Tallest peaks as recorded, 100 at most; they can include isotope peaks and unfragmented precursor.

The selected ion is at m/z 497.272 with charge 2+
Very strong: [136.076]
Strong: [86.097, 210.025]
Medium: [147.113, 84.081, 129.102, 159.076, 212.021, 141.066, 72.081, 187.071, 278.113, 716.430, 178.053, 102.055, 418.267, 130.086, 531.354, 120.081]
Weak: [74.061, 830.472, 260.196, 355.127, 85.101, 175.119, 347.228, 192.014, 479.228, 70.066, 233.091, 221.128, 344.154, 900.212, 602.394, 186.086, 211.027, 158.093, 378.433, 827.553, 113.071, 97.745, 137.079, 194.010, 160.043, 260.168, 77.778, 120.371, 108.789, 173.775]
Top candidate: YNNAIASLK
ID confidence: confident, 99%
Not ruled out: n/a
Modifications: none
Monoisotopic mass: 992.5291 Da
Intensity explained: 61%
Bond coverage: 8 of 8
Peptide ends: one end was not made by the enzyme
Peaks accounted for: 84.081 = imm(K-NH3); 86.097 = imm(L/I); 129.102 = y1-H2O; 130.086 = y1-NH3; 136.076 = imm(Y); 137.079 = imm(Y) 13C; 141.066 = internal AS-H2O; 147.113 = y1; 158.093 = internal NA-CO; 159.076 = internal AS; 186.086 = internal NA; 260.196 = y2; 278.113 = b2; 347.228 = y3; 418.267 = y4; 531.354 = y5; 602.394 = y6; 716.430 = y7; 830.472 = y8

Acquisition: Sample organism: Flavobacterium johnsoniae. Sample conditions: strain: CJ1827 (streptomycin-resistant derivative of ATCC 17061); material: cell lysate; medium: Casitone Yeast Extract (CYE); extract: anti-GFP co-immunoprecipitation after DSSO cross-linking. The peptides result from digestion with trypsin. Tandem mass spectra were obtained on Q Exactive Plus. The software merged each recognised isotope cluster into one peak at charge 1.